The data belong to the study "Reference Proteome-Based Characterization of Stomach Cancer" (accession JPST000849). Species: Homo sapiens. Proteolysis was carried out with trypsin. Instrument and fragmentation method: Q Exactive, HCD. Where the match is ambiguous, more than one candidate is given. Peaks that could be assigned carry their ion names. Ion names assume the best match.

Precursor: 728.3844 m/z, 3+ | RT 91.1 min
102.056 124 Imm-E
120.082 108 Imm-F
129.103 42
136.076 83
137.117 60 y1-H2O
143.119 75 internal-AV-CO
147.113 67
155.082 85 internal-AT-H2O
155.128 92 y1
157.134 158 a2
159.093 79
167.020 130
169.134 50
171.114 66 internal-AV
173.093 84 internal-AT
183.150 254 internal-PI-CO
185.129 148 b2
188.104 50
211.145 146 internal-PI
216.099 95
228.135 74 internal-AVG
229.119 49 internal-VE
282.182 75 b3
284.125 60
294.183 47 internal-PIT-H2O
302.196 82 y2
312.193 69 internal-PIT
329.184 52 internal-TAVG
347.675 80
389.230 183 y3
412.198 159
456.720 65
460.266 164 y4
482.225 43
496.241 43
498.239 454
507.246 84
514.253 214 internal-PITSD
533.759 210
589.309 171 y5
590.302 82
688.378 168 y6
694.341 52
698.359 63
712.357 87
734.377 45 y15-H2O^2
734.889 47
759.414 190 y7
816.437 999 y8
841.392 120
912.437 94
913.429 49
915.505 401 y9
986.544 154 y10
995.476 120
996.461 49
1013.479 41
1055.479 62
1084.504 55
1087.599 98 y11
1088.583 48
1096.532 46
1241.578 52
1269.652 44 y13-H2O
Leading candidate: LAPITSDPTEATAVGAVEASFK(+8)
P(correct): 99%
Modifications: a heavy SILAC label on K22 | Theoretical neutral mass: 2182.1249 Da | Mass error: +3.0 ppm | Intensity explained: 62% | Bond coverage: 13 of 21 | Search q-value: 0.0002 | Observed mass: 2182.131 Da | Order taken from the database: L1-A2, I4-A11